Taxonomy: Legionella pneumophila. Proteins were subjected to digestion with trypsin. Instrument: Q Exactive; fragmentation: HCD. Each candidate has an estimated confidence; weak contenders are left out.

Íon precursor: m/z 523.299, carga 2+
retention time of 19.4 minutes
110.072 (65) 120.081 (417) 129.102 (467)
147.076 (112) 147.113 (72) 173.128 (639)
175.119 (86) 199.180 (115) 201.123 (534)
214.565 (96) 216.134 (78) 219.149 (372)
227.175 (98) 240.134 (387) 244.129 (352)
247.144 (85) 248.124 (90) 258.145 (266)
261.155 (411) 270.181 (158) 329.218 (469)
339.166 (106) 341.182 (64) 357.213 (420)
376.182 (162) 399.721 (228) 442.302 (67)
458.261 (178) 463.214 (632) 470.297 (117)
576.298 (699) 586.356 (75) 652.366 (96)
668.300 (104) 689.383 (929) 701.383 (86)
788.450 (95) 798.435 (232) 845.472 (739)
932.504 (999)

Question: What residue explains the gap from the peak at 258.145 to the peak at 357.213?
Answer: The gap is 99.068, which matches valine (V), residue mass 99.068.

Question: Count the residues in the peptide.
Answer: The peptide has 10 residues.

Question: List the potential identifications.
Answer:
#1 ISGVIISDNK | 0.99

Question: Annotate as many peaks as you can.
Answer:
| m/z | ion |
|---|---|
| 932.504 | y9 |
| 689.383 | y6 |
| 845.472 | y8 |
| 576.298 | y5 |
| 173.128 | a2 |
| 463.214 | y4 |
| 201.123 | b2 |
| 329.218 | a4 |
| 129.102 | y1-H2O |
| 357.213 | b4 |
| 261.155 | y2 |
| 240.134 | b3-H2O |
| 244.129 | y2-NH3 |
| 258.145 | b3 |
| 376.182 | y3 |
| 270.181 | internal GVI |
| 470.297 | b5 |
| 199.180 | internal II-CO |
| 227.175 | internal II |
| 788.450 | y7 |
| 147.113 | y1 |
| 442.302 | a5 |

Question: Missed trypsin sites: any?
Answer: Count: 0.

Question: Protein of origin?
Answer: EAL domain-containing protein (C3928_07395, A0A2S6EZH7), residues 100 to 109 (other genes whose proteins hold it: 5).

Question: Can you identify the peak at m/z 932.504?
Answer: The ion y9 accounts for m/z 932.504: the last 9 residues (SGVIISDNK), charge 1+.

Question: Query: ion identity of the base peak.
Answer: The ion at m/z 932.504 is y9, corresponding to the last 9 residues (SGVIISDNK), charge 1+.